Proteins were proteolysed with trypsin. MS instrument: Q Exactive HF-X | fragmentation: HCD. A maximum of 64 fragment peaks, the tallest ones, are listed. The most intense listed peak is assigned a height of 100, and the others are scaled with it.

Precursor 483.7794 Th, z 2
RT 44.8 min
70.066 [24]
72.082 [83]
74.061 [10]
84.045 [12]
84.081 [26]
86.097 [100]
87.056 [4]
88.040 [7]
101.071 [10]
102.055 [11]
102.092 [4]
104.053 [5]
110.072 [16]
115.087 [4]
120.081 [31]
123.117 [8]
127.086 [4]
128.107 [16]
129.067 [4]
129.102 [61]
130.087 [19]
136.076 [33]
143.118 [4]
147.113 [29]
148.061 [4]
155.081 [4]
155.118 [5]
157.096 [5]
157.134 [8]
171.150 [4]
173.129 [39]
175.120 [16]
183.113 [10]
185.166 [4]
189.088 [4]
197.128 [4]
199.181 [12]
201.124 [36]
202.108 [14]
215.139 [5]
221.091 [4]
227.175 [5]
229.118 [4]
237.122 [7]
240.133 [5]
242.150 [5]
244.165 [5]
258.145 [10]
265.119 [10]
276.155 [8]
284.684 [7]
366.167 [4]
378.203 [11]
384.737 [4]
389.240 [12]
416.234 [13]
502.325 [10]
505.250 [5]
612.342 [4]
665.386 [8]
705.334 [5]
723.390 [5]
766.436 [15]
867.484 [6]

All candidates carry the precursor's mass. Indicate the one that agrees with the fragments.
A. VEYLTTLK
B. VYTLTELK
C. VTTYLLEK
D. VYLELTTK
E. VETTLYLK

The answer is VTTYLLEK, option C. Ion types: b and y; matched: 3 for A, 3 for B, 8 for C, 2 for D and 3 for E.

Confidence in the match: 99%
Fragment assignments: 72.08 -> immonium V | 74.06 -> immonium T | 84.05 -> immonium E-H2O | 84.08 -> immonium K-NH3 | 86.10 -> immonium L/I | 102.06 -> immonium E | 129.10 -> y1-H2O+ | 130.09 -> y1-NH3+ | 136.08 -> immonium Y | 147.11 -> y1+ | 173.13 -> a2+ | 183.11 -> b2-H2O+ | 199.18 -> internal LL-CO | 201.12 -> b2+ | 227.18 -> internal LL | 237.12 -> internal TY-CO | 258.15 -> y2-H2O+ | 265.12 -> internal TY | 276.16 -> y2+ | 366.17 -> internal TTY | 378.20 -> internal TYL | 389.24 -> y3+ | 502.33 -> y4+ | 665.39 -> y5+ | 766.44 -> y6+ | 867.48 -> y7+